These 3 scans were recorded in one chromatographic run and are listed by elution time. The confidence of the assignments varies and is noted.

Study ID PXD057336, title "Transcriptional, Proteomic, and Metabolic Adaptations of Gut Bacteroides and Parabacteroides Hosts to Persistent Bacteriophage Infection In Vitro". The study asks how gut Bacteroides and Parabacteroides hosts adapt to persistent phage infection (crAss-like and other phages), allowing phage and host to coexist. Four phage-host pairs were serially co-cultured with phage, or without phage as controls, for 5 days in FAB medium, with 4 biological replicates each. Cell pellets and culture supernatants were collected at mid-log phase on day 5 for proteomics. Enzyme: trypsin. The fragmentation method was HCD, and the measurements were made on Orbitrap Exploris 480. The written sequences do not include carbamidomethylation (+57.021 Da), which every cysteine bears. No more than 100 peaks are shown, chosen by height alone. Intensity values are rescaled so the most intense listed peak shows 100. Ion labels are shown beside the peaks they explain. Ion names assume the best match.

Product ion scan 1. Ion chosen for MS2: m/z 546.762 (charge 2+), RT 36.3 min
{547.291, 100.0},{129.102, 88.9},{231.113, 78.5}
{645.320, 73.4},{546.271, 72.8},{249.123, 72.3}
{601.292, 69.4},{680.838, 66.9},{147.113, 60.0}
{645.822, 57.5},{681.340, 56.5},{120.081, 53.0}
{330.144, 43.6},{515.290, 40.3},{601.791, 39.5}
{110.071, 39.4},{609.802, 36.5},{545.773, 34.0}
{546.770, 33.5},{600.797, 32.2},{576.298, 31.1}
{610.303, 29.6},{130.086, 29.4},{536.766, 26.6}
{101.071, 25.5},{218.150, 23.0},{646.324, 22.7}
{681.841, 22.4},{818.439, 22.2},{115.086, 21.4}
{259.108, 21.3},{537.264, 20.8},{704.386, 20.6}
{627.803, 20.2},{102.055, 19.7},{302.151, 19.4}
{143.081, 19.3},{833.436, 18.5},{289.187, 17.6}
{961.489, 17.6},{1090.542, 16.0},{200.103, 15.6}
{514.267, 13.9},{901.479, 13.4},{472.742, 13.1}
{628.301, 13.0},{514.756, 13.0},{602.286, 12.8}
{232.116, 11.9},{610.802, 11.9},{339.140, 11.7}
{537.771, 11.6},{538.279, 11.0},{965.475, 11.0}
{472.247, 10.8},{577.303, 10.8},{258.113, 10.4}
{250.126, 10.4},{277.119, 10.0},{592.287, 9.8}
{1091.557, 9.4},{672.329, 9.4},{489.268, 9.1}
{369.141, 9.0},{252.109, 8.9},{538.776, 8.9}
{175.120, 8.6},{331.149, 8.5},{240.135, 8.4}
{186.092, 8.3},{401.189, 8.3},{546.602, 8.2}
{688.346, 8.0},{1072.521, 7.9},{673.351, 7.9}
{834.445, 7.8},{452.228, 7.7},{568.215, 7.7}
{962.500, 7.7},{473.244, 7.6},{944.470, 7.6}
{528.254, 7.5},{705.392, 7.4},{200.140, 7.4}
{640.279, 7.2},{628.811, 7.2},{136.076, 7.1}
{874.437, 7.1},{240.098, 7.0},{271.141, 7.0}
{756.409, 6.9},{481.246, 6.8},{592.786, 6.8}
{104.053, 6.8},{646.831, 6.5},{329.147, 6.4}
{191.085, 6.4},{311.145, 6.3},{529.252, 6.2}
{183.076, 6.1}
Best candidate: no confident match
Neutral mass: 1091.509 Da
Several fragments fit a peptide of similar m/z: EFAAQEQEKSAEAAK [z=3] - y1 147.113, y2 218.150, b2 277.119, y3 289.187, y5 489.268, y6 576.298, y8 833.436, y9 961.489, y10 1090.542

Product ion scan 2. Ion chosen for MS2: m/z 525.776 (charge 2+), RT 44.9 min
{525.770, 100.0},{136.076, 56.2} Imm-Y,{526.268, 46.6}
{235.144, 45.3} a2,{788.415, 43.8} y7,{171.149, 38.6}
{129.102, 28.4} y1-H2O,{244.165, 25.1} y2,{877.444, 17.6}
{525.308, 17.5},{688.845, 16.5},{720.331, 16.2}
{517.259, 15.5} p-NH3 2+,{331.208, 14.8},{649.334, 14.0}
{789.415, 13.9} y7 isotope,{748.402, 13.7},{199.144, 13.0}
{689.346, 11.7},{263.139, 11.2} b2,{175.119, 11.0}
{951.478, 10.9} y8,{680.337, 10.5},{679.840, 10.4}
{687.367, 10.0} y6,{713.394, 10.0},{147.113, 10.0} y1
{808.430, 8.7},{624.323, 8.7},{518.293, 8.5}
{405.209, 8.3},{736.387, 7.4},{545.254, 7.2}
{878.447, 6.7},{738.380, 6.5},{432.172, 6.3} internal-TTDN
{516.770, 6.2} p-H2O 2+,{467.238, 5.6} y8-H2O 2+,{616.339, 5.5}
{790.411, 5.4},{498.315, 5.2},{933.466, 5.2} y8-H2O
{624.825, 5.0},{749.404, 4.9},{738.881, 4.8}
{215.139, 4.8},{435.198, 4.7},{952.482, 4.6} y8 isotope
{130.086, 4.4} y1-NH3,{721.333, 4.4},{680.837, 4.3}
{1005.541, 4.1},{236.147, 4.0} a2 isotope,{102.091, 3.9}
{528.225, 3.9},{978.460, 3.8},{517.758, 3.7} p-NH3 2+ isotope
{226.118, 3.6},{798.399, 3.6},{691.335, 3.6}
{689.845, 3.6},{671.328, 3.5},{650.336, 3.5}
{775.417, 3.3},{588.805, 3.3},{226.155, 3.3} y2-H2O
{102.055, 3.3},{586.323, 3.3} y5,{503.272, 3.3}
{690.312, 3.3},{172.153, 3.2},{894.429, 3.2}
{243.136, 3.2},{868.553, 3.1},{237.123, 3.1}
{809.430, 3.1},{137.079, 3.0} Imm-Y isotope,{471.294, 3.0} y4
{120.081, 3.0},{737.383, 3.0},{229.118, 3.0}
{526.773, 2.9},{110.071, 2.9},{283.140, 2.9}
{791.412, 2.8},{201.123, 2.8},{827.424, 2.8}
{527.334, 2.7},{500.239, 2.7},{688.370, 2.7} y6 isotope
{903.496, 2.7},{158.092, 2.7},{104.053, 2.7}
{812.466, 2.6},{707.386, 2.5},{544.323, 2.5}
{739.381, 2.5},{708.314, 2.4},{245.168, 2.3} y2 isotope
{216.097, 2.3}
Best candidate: VYTTDNIPK
Match confidence: almost certain
Intensity explained: 35%; Bond coverage: 7 of 8; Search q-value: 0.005; Neutral mass: 1049.537 Da
Likely also present: VVEAGNKEVMITER [z=3] - y1 175.119, b2 199.144, y3 405.209, y4 518.293, y5 649.334, y6 748.402, b8 827.424, y7 877.444, y8 1005.541

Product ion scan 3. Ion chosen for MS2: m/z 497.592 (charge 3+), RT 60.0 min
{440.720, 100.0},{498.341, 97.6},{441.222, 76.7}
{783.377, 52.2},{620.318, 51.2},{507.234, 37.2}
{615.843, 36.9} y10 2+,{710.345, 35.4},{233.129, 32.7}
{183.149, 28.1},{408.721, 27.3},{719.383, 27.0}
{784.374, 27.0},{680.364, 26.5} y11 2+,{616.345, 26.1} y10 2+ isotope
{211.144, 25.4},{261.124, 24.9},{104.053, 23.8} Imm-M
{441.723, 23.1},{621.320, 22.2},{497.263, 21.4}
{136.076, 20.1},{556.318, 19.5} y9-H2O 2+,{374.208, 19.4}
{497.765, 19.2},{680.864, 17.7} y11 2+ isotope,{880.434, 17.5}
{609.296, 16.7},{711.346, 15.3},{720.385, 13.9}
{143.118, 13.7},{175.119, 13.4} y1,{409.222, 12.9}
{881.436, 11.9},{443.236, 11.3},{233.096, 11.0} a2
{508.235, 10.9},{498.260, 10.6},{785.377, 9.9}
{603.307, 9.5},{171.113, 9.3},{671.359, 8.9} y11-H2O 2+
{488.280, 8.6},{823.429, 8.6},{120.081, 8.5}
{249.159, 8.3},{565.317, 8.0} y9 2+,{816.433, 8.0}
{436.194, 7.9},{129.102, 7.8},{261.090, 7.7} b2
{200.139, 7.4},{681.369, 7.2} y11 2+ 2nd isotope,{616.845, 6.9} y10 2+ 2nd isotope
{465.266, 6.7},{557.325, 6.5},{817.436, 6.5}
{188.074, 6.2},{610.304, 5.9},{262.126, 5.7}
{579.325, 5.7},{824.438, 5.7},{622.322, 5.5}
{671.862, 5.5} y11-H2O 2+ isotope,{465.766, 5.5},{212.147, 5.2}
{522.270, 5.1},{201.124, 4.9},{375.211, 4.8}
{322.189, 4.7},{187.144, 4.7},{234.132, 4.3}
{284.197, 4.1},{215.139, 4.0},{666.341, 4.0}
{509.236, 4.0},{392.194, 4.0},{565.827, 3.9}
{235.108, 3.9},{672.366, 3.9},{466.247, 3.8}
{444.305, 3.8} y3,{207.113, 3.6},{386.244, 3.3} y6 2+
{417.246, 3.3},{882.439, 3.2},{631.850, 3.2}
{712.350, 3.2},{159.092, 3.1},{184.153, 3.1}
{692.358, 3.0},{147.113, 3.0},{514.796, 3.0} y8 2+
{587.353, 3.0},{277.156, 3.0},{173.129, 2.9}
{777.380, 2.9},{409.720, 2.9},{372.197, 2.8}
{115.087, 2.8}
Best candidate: METTQEIVDRLR
Match confidence: highly likely
Intensity explained: 16%; Bond coverage: 7 of 11; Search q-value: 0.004; Neutral mass: 1489.754 Da
Likely also present: LPYLANM(ox)R [z=2] - b2 211.144, b3 374.208, y3 436.194, y4 507.234, y5 620.318, b6 672.366, y6 783.377, y7 880.434